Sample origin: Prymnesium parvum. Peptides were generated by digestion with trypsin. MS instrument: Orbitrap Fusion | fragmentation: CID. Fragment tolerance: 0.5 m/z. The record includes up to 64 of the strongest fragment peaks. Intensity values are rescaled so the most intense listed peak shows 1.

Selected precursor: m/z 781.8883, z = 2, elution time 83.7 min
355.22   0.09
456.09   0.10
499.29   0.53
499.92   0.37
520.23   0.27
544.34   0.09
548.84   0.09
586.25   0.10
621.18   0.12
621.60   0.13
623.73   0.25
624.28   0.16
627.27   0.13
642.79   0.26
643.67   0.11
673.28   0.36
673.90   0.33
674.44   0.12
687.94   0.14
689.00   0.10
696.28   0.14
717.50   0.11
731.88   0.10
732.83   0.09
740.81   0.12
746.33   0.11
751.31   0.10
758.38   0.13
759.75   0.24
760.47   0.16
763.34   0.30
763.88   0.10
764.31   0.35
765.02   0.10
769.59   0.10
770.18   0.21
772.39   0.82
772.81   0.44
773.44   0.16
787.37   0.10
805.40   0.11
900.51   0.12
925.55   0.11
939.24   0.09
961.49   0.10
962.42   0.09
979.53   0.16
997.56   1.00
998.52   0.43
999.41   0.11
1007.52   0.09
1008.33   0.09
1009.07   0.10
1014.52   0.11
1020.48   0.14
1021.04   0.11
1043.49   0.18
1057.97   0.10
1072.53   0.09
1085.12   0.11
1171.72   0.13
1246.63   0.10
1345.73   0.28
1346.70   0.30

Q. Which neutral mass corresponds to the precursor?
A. 1561.762 Da, where the mass equals 2 times (m/z − 1.00728).

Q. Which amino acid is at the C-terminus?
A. R (arginine).

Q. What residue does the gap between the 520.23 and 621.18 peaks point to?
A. Observed 100.95, residue mass 101.05, matched to threonine (T).

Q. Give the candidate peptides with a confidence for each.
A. MFLGGHDALTPTFR (0.99)

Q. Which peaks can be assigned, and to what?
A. y(4) (520.23) | y(11)^2 (586.25) | y(5) (621.18) | y(12)^2 (642.79) | b(7) (758.38) | prec-H2O^2 (772.39) | y(7) (805.40) | b(10) (1043.49) | y(11) (1171.72)

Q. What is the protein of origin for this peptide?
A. Vacuolar protein sorting-associated protein 26 (AB1Y20_009644, A0AB34K544), residues 253 to 266.

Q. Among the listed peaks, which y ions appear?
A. y4, y5, y7, y11 and y12.

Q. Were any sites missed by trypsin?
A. Zero.